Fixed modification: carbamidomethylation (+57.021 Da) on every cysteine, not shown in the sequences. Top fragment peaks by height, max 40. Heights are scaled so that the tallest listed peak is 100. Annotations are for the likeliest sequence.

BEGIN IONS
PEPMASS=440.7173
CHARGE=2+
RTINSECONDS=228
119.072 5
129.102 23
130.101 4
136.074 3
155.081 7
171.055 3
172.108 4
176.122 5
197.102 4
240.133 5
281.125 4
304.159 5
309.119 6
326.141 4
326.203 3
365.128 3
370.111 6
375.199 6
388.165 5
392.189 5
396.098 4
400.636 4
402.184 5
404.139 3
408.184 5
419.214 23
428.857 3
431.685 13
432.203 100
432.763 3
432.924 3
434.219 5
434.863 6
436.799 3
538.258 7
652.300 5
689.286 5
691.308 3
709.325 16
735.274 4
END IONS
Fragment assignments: imm(Y) = 136.074 | b_1 = 172.108 | y_2 = 304.159 | b_3-NH3 = 326.141 | y_3 = 375.199 | parent-NH3²⁺ = 432.203 | y_4 = 538.258 | y_5 = 652.300 | b_6-NH3 = 689.286 | y_6-H2O = 691.308 | y_6 = 709.325
Sequence: (carb)-KGNYAER
Chance of being right: 60%
Competing matches: K(carb)GNYAER, probability 25%
The fragments leave the site open.
Measured neutral mass: 879.420 Da

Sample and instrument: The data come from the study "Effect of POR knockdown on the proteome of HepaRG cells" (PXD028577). Organism: Homo sapiens. Conditions of this sample: strain: HepaRG; material: differentiated HepaRG cells. Digestion protease: trypsin. Data acquired on 6550 iFunnel Q-TOF LC/MS.